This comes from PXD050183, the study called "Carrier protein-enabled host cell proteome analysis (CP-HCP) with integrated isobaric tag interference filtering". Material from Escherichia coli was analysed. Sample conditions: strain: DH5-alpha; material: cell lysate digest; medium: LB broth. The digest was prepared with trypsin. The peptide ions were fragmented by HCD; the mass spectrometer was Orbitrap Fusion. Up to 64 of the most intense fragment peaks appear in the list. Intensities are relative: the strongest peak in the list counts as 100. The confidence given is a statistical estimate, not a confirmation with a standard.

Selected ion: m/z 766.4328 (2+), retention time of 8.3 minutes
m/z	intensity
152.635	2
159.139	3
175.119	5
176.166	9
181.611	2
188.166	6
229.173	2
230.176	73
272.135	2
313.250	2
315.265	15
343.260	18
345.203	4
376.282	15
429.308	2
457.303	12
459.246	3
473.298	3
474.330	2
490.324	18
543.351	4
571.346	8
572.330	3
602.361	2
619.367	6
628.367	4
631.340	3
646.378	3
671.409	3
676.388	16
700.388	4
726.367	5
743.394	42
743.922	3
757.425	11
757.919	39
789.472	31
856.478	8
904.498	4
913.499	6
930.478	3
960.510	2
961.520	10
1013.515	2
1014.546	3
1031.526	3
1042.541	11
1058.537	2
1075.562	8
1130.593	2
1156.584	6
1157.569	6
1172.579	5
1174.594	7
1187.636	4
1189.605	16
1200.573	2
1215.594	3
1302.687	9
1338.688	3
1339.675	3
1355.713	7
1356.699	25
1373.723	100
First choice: (+229.16)-LNNGDLGENK(+229.16) (0.99)
Modified residues: a TMT 6/10/11-plex tag on the N-terminus and a TMT 6/10/11-plex tag on K10; Chemical formula: C59[13C]8H112N16[15N]2O22; Monoisotopic mass: 1530.8408 Da; Intensity explained: 50%; Bonds covered: 9 of 9; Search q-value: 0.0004; Organism: Escherichia coli; Neutral mass: 1530.851 Da; Specificity: one end was not made by the enzyme; Residues whose order the peaks leave open: none
Fragment ions: 315.265 [a1]; 343.260 [b1]; 376.282 [y1]; 429.308 [a2]; 457.303 [b2]; 473.298 [y2-17]; 490.324 [y2]; 543.351 [a3]; 571.346 [b3]; 619.367 [y3]; 628.367 [b4]; 676.388 [y4]; 726.367 [b5-17]; 743.394 [b5]; 757.425 [p-18^2]; 757.919 [p-17^2]; 789.472 [y5]; 856.478 [b6]; 904.498 [y6]; 913.499 [b7]; 961.520 [y7]; 1014.546 [a8]; 1042.541 [b8]; 1058.537 [y8-17]; 1075.562 [y8]; 1156.584 [b9]; 1172.579 [y9-17]; 1189.605 [y9]